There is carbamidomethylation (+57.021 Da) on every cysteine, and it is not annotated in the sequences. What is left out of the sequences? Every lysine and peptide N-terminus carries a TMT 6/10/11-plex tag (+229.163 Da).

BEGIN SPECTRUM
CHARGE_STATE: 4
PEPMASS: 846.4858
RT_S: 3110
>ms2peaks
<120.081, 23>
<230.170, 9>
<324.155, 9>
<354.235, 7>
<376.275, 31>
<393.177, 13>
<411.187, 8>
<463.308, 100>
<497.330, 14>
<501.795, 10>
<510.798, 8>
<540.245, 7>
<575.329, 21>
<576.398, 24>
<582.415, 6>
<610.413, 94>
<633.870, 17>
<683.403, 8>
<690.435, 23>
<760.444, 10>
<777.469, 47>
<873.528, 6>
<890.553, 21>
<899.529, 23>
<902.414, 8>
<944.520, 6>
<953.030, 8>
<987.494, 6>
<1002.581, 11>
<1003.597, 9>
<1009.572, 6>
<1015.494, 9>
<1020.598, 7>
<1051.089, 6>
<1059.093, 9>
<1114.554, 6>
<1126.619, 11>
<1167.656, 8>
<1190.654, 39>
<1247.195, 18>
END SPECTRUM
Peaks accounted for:
y1 +K	376.275
y2 +S	463.308
y3 +L	576.398
y4 +N	690.435
y5 +S	777.469
y6 +L	890.553
y14 2+	953.030
y15 2+ +L	1009.572
y16 2+ +V	1059.093
b3 +GPI	497.330
b4 +L	610.413
b8	1020.598
b9 +F	1167.656
b14 2+	899.529
b18 2+	1126.619
b19 2+ +Q	1190.654
b20 2+ +I	1247.195
y5-NH3	760.444
y6-NH3	873.528
y14-NH3 2+	944.520
b8-H2O	1002.581
a4	582.415
internal PPE	324.155
internal PPES	411.187
imm F	120.081
cleaved tag	230.170
Rank 1: GPILPPESFVVLYRPNQDQILSNLSK (prob. 99%)
PTMs: only the fixed ones
Share of listed intensity explained: 81%
Cleavages seen: 16 of 25
Protein: Procollagen C-endopeptidase enhancer 1 (Pcolce, O08628)
Location: 432-457
Protein's organism: Rattus norvegicus
Residues whose order the peaks leave open: G1-I3, P5-S8, Y13-R14, P15-D18

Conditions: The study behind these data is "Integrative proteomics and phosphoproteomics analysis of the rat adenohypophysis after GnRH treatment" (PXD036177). This one is from Rattus norvegicus. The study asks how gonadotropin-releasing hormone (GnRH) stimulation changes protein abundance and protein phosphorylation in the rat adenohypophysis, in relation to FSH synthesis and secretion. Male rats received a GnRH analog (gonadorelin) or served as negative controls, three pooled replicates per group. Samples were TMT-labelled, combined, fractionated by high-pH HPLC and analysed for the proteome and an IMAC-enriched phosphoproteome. Sample conditions: material: adenohypophysis; multiplexed conditions: negative control and GnRH (gonadorelin) treated. Digest: trypsin. MS instrument: Q Exactive HF | fragmentation: HCD.